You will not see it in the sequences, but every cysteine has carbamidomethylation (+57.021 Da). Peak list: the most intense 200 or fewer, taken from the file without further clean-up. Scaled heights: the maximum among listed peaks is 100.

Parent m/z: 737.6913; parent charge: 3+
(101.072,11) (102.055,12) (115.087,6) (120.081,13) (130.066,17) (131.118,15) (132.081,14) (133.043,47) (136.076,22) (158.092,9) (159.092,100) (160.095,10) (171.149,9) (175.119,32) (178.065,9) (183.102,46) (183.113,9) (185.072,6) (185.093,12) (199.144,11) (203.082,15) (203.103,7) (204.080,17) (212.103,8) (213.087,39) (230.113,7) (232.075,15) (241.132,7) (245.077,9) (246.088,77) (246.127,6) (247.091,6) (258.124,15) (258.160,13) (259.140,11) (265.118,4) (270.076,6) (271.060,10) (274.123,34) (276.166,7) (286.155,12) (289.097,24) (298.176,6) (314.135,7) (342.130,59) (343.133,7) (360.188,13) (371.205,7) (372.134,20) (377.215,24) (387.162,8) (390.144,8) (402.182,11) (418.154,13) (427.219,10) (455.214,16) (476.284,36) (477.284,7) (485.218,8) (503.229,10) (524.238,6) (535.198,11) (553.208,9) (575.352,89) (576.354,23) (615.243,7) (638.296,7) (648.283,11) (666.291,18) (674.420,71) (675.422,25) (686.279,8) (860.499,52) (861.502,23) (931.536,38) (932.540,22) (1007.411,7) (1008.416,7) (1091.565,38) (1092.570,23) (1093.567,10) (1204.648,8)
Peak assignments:
- 101.072: Imm-Q
- 102.055: Imm-E
- 133.043: Imm-C(cam)
- 136.076: Imm-Y
- 158.092: y1-NH3
- 159.092: Imm-W
- 160.095: Imm-W isotope
- 171.149: int. VV-CO
- 175.119: y1
- 185.093: int. PD-CO
- 199.144: int. VV
- 203.103: int. TT
- 204.080: int. CA-CO
- 212.103: int. QT-H2O
- 213.087: int. PD
- 230.113: int. QT
- 232.075: int. CA
- 245.077: int. DE
- 246.127: a2
- 258.124: int. AW
- 258.160: int. WV-CO
- 259.140: y2-NH3
- 265.118: int. TY
- 274.123: b2
- 276.166: y2
- 286.155: int. WV
- 289.097: int. CQ
- 342.130: int. PDE
- 343.133: int. PDE isotope
- 360.188: y3-NH3
- 372.134: int. CQT-H2O
- 377.215: y3
- 390.144: int. CQT
- 402.182: b3
- 418.154: int. CAW
- 455.214: int. PDEI
- 476.284: y4
- 477.284: y4 isotope
- 485.218: b4-H2O
- 503.229: b4
- 553.208: int. CQTY
- 575.352: y5
- 576.354: y5 isotope
- 615.243: int. PDEIC
- 638.296: a5
- 648.283: b5-H2O
- 666.291: b5
- 674.420: y6
- 675.422: y6 isotope
- 686.279: int. PDEICA
- 860.499: y7
- 861.502: y7 isotope
- 931.536: y8
- 932.540: y8 isotope
- 1007.411: b8
- 1008.416: b8 isotope
- 1091.565: y9
- 1092.570: y9 isotope
- 1093.567: y9 2nd isotope
- 1204.648: y10
Ranking: {"ICQTYPDEICAWVVVTTR": 0.99}
Modified residues: only the fixed ones
Elemental formula: C97H151N25O30S2
Share of listed intensity explained: 80%
Bond coverage: 14 of 17

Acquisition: The biological source of the sample is Rattus norvegicus. The sample: method: nanoLC-MS/MS, data-dependent acquisition, label-free. The digest was prepared with trypsin.